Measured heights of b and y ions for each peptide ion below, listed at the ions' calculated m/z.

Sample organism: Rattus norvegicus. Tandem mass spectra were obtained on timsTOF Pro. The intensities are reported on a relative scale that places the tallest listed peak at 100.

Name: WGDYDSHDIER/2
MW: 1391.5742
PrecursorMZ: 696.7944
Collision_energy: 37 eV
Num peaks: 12
304.162 51 y2
417.246 75 y3
522.198 100 b4
637.225 62 b5
669.331 52 y5
724.257 67 b6
756.363 69 y6
871.390 39 y7
976.343 43 b8
1034.454 39 y8
1149.481 72 y9
1206.502 71 y10

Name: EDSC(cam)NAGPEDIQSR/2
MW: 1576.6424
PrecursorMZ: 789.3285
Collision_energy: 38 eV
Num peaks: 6
606.182 100 b5
844.416 65 y7
901.437 62 y8
972.474 91 y9
1086.517 14 y10
1188.447 72 b11

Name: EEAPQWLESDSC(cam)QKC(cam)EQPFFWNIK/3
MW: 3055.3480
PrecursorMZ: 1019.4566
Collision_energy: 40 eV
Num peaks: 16
330.130 76 b3
374.240 76 y3
555.241 63 b5
604.809 86 y9++
741.320 82 b6
748.871 54 y11++
854.456 42 y6
951.509 100 y7
1053.431 36 b17++
1079.567 12 y8
1101.983 100 y17++
1158.525 99 y18++
1185.506 26 b10
1364.120 64 y21++
1399.639 64 y22++
1464.160 92 y23++

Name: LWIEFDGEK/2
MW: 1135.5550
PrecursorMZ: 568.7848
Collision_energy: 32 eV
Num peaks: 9
300.171 40 b2
333.177 4 y3
413.255 9 b3
448.204 26 y4
595.272 72 y5
689.366 16 b5
724.315 42 y6
837.399 100 y7
1023.478 42 y8

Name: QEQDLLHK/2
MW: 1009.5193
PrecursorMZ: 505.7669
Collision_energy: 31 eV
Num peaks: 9
284.172 81 y2
397.256 69 y3
510.340 62 y4
614.278 80 b5
625.367 81 y5
727.362 85 b6
753.425 94 y6
864.421 100 b7
882.468 72 y7

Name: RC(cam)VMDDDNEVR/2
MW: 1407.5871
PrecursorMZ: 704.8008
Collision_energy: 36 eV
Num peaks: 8
517.273 95 y4
632.300 100 y5
662.275 98 b5
747.327 59 y6
777.302 70 b6
892.329 18 b7
1006.372 89 b8
1135.414 96 b9

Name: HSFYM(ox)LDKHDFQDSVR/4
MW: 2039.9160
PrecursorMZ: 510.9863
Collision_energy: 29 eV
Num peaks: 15
361.219 96 y3
372.167 44 b3
476.246 100 y4
502.233 82 y8++
535.230 76 b4
588.269 56 b9++
604.305 54 y5
645.782 84 b10++
680.336 39 y11++
682.265 57 b5
751.373 43 y6
866.400 64 y7
1003.459 59 y8
1038.471 48 b8
1246.581 30 y10

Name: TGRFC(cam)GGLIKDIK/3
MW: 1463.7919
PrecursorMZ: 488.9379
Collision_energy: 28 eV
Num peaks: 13
260.197 47 y2
308.705 28 y5++
502.284 43 y9++
503.319 100 y4
603.308 93 b11++
616.403 43 y5
679.298 29 b6
682.379 23 y12++
729.487 30 y6
736.320 45 b7
849.404 72 b8
962.488 25 b9
1003.560 33 y9

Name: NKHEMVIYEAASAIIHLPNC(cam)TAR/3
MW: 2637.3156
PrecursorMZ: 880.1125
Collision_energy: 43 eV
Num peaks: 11
380.204 68 b3
718.330 100 y6
739.356 8 b6
831.414 43 y7
835.932 72 b15++
904.462 80 b16++
968.473 29 y8
1000.025 67 y18++
1081.557 41 y9
1130.067 48 y20++
1352.710 19 y12

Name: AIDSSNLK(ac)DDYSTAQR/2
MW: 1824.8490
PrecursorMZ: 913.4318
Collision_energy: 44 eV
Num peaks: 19
300.155 80 b3
303.178 70 y2
374.215 53 y3
387.187 82 b4
475.262 89 y4
562.294 58 y5
588.262 74 b6
701.346 87 b7
725.358 100 y6
840.385 12 y7
871.452 74 b8
955.412 93 y8
986.479 67 b9
1101.506 34 b10
1125.517 37 y9
1238.601 60 y10
1264.569 10 b11
1351.601 50 b12
1352.644 33 y11

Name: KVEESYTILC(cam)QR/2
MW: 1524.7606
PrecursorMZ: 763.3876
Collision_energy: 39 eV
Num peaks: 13
357.213 100 b3
463.208 59 y3
576.292 11 y4
689.376 37 y5
736.351 91 b6
790.424 30 y6
950.483 66 b8
953.487 50 y7
1040.519 58 y8
1063.567 43 b9
1169.562 20 y9
1298.604 14 y10
1351.656 63 b11

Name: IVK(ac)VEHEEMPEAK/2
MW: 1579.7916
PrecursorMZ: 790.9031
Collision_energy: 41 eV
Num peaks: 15
383.265 90 b3
444.245 100 y4
482.334 26 b4
575.286 38 y5
704.328 60 y6
748.435 64 b6
833.371 65 y7
877.478 83 b7
970.430 46 y8
1006.520 66 b8
1099.472 62 y9
1137.561 52 b9
1198.541 20 y10
1368.646 46 y11
1434.693 36 b12

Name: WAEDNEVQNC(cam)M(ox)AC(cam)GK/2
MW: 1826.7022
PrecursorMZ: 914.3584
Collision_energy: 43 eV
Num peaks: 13
387.166 100 b3
502.193 53 b4
582.237 28 y5
742.268 43 y6
745.279 17 b6
844.347 38 b7
856.311 81 y7
972.406 37 b8
984.370 29 y8
1083.438 54 y9
1086.449 39 b9
1441.550 9 y12
1570.593 42 y13